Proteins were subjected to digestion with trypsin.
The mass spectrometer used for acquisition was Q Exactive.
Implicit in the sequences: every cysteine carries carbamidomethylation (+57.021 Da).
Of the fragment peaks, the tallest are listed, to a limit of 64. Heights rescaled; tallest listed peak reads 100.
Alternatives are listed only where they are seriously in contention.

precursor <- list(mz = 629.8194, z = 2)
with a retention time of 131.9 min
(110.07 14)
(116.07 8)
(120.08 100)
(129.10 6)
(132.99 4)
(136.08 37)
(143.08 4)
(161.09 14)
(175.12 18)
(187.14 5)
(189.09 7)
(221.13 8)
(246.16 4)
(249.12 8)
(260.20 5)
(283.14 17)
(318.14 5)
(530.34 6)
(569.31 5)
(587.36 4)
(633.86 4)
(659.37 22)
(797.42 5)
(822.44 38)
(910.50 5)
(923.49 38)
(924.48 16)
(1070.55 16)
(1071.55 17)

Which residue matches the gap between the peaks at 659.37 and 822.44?
The gap is 163.07, which matches tyrosine (Y), residue mass 163.06.

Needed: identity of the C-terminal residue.
Arginine (R)

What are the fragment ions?
  120.08 imm. F
  136.08 imm. Y
  161.09 a(2)
  175.12 y(1)
  189.09 b(2)
  221.13 internal-TF-CO
  249.12 internal-TF
  318.14 b(3)-H2O
  530.34 y(4)
  659.37 y(5)
  822.44 y(6)
  923.49 y(7)
  1070.55 y(8)
  1071.55 y(8) iso1

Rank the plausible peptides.
STFTYEELLR
Confidence in the match: 0.99
Next best: none in contention